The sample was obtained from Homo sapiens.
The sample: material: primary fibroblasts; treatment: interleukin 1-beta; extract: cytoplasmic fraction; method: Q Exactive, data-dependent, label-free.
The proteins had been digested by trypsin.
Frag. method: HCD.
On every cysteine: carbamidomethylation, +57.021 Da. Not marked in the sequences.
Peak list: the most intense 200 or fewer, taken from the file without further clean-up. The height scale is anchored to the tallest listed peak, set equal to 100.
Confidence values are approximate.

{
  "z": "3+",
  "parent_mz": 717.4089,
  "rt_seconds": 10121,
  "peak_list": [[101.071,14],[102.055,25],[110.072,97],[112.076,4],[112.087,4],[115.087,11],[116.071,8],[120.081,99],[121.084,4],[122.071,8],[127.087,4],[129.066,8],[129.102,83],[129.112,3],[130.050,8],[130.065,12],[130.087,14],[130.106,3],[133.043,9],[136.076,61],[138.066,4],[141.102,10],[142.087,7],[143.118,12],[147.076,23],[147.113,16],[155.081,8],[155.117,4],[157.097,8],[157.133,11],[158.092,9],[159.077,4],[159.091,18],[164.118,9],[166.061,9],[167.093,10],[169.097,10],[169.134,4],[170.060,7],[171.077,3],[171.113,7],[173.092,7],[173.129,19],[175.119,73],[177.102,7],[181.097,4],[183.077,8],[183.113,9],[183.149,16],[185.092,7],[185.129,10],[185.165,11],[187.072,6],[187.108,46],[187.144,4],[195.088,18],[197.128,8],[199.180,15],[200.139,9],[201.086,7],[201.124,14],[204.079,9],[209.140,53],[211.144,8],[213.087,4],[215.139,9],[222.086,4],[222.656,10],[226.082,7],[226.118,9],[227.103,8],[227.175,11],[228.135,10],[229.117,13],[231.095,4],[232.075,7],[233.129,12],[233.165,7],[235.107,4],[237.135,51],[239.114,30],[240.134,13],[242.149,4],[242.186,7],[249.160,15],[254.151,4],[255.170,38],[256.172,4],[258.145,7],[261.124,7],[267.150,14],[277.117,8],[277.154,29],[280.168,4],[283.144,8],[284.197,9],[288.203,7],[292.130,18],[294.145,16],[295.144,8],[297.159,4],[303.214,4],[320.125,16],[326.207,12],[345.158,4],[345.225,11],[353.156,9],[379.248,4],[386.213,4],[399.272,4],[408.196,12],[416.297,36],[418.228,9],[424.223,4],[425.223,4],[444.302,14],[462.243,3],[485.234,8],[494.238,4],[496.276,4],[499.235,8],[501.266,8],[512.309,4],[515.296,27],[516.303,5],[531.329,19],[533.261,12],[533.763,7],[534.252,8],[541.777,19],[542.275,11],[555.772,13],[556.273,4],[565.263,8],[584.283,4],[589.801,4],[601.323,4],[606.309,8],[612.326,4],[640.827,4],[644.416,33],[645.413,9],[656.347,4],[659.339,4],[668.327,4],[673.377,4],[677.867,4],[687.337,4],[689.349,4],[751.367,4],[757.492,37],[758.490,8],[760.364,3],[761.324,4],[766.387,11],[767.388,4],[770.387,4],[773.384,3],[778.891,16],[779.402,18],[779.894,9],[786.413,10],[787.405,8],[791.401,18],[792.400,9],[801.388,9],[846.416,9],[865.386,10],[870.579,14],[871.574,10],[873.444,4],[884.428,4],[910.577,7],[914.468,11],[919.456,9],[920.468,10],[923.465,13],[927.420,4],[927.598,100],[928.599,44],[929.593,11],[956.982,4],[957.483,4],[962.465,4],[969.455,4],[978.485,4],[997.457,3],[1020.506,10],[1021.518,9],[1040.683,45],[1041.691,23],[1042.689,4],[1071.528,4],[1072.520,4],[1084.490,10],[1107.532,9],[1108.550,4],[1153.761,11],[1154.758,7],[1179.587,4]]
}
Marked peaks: 102.055 is imm(E) | 110.072 is imm(H) | 112.087 is imm(R-17) | 129.112 is imm(R) | 133.043 is imm(C(cam)) | 158.092 is y1-17 | 175.119 is y1 | 200.139 is y3-17^2+ | 209.140 is a2 | 237.135 is b2 | 284.197 is int LLG | 303.214 is y2 | 345.158 is int CAL | 379.248 is y6^2+ | 399.272 is y3-17 | 408.196 is b4 | 416.297 is y3 | 499.235 is b9^2+ | 531.329 is y4 | 555.772 is b10^2+ | 556.273 is b10^2+ iso1 | 640.827 is b12^2+ | 644.416 is y5 | 757.492 is y6 | 758.490 is y6 iso1 | 766.387 is b7 | 767.388 is b7 iso1 | 870.579 is y7 | 910.577 is y8-17 | 927.598 is y8 | 928.599 is y8 iso1 | 969.455 is a9 | 997.457 is b9 | 1040.683 is y9 | 1041.691 is y9 iso1 | 1042.689 is y9 iso2 | 1153.761 is y10 | 1154.758 is y10 iso1
Proposed peptides:
1. HVGNKTECALLGLLLDLKR (99%)
Chemical formula: C94H164N28O27S; Monoisotopic mass: 2149.2041 Da; Precursor error: +0.3 ppm; Protein match: Plasma membrane calcium-transporting ATPase 1 (ATP2B1, P20020); Precursor neutral mass: 2149.205 Da; Order not fixed by the main ion series: H1-V2, G3-N4, K5-E7, C8-A9